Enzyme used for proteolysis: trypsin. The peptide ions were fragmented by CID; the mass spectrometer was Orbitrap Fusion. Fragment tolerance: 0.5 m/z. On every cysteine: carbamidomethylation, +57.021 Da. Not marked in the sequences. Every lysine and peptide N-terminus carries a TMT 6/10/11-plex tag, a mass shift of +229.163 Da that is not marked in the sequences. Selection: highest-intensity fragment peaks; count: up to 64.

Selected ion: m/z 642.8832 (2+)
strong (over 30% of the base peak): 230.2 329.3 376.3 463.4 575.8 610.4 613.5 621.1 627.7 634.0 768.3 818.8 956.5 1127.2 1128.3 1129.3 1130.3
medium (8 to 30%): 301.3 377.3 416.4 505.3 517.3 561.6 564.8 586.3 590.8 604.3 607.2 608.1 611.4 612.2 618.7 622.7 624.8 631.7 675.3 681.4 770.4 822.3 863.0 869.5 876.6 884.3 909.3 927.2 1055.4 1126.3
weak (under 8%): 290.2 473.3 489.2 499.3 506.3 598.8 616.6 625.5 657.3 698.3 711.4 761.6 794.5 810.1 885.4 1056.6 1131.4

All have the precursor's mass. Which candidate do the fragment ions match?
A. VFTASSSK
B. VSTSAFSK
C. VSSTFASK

VSTSAFSK (B).

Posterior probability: 99%
Explained peaks:
- 301.3: a(1)
- 329.3: b(1)
- 376.3: y(1)
- 377.3: y(1) isotope
- 416.4: b(2)
- 463.4: y(2)
- 489.2: a(3)
- 499.3: b(3)-H2O
- 517.3: b(3)
- 586.3: b(4)-H2O
- 604.3: b(4)
- 610.4: y(3)
- 611.4: y(3) isotope
- 634.0: parent-H2O^2+
- 657.3: b(5)-H2O
- 675.3: b(5)
- 681.4: y(4)
- 768.3: y(5)
- 794.5: a(6)
- 822.3: b(6)
- 869.5: y(6)
- 956.5: y(7)